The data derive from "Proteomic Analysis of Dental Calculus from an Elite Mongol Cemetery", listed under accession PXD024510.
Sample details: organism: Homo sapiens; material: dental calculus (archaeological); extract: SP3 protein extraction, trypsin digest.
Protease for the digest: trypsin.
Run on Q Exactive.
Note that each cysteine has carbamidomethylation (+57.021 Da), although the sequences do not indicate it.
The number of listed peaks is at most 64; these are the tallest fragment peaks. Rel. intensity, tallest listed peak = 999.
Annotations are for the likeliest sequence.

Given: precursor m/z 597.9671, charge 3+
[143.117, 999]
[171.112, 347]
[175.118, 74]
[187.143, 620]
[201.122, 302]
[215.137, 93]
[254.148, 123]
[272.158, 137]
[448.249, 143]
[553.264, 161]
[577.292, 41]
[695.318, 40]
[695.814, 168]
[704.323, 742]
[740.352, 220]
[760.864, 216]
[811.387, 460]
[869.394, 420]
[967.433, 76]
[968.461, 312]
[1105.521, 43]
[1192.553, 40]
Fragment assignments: y1 175.118; y4 448.249; y5 577.292; y6 740.352; y7 869.394; y8 968.461; y9 1105.521; y9^2 553.264; y10 1192.553; y12^2 704.323; y13^2 760.864; y14^2 811.387; b2 171.112; b3 272.158; y12-18^2 695.318; y12-17^2 695.814; b3-18 254.148; a2 143.117; int IT-28 187.143; int IT 215.137
Candidate peptides:
- GITINTSHVEYETATR (99%)
Explained intensity: 93%
Cleavages seen: 11 of 15
Order taken from the database: G1-I2, N5-T6, T13-T15